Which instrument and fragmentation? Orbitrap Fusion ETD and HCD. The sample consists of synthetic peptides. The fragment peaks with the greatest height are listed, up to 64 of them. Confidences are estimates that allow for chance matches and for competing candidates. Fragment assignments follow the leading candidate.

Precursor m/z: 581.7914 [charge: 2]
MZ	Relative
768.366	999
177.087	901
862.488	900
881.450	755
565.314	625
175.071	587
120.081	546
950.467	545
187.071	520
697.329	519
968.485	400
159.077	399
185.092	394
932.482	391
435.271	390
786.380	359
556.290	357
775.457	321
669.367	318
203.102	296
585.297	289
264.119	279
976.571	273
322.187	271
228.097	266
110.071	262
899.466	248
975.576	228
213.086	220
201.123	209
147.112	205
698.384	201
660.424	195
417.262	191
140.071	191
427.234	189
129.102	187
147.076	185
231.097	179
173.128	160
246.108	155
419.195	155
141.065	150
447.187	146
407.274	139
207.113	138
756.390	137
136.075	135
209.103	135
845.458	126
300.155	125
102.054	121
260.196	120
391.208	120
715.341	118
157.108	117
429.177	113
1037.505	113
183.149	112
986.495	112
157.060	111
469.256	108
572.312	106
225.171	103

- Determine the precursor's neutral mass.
  Using (m/z − 1.00728) × 2, the mass is 1161.568 Da.

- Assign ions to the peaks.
  102.05 [a1]; 110.07 [imm H]; 120.08 [imm F]; 147.08 [int(SS-CO)]; 157.06 [int(SS-H2O)]; 159.08 [y2-H2O]; 173.13 [int(IS-CO)]; 175.07 [int(SS)]; 177.09 [y2]; 201.12 [int(IS)]; 203.10 [a2]; 209.10 [int(HA)]; 213.09 [b2-H2O]; 231.10 [b2]; 246.11 [y3-H2O]; 264.12 [y3]; 322.19 [int(IHA)]; 435.27 [int(IHAI)]; 447.19 [b4-H2O]; 469.26 [int(FIHA)]; 585.30 [y6]; 697.33 [b6-H2O]; 698.38 [y7]; 715.34 [b6]; 768.37 [b7-H2O]; 786.38 [b7]; 845.46 [y8]; 881.45 [b8-H2O]; 899.47 [b8]; 932.48 [y9]; 968.49 [b9-H2O]; 986.50 [b9]

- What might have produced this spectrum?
  ETSFIHAISSA (99%)

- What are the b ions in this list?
  b2, b6, b7, b8 and b9.

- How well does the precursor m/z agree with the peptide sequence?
  Theory gives m/z 581.7906; the error is then +1.4 ppm.

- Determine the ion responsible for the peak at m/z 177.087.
  The identity of the m/z 177.087 peak is y2: the last 2 residues (SA), charge 1+.

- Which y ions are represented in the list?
  y2, y3, y6, y7, y8 and y9.